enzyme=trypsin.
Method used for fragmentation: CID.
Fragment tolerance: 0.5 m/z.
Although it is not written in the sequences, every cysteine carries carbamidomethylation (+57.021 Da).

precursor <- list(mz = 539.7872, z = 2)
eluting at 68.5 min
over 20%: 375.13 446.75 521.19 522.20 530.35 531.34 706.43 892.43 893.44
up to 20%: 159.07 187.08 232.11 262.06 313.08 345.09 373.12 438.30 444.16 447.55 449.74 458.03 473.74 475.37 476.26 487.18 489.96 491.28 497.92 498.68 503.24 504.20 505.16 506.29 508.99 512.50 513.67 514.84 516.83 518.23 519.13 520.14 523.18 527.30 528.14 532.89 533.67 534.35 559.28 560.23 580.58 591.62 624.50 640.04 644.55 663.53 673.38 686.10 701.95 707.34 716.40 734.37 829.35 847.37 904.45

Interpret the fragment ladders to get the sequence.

The uncharged mass of the precursor at m/z 539.7872 (2+) is 1077.560 Da.

Series: y; read from: C-terminus; start: water plus a proton (19.018):
y2 232.11: +213.09 = a gap consistent with G + R, or N + V
y4 444.16: +212.05 = a gap consistent with D + P, or L/I + V
y5 559.28: +115.12 = D
y6 706.43: +147.15 = F
y7 892.43: +186.00 = W
From the last y ion up to MH+: 186.14 = a gap consistent with W, or A + D, or E + G, or S + V

b series | from N-terminus | start H+ (1.007):
b? 187.08: +186.07 = a gap consistent with W, or A + D, or E + G, or S + V
b? 373.12: +186.04 = W
b? 520.14: +147.02 = F
b? 734.37: +214.23 = a gap consistent with D + V, or L/I + T
b? 847.37: +113.00 = L/I
b? 904.45: +57.08 = G
MH+ less water exceeds the last b ion by 156.11, corresponding to R

The complement of y 444.16 lies 98.96 from b 734.37: V

Together the steps give [186.07 Da]WFDVLGR, with each open stretch written as its mass. Read L as L or I.

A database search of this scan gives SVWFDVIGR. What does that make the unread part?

186.07 Da is SV, whose residues add up to 186.100.
Whole peptide: calculated 1077.561 Da, measured 1077.560.

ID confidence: 0.99
Assignments: 187.08 is b2 | 232.11 is y2 | 345.09 is y3 or a3 | 373.12 is b3 | 444.16 is y4 | 446.75 is y7 2+ | 520.14 is b4 | 530.35 is parent-H2O 2+ | 559.28 is y5 | 560.23 is y5 isotope | 706.43 is y6 | 707.34 is y6 isotope | 734.37 is b6 | 829.35 is b7-H2O | 847.37 is b7 | 892.43 is y7 | 893.44 is y7 isotope | 904.45 is b8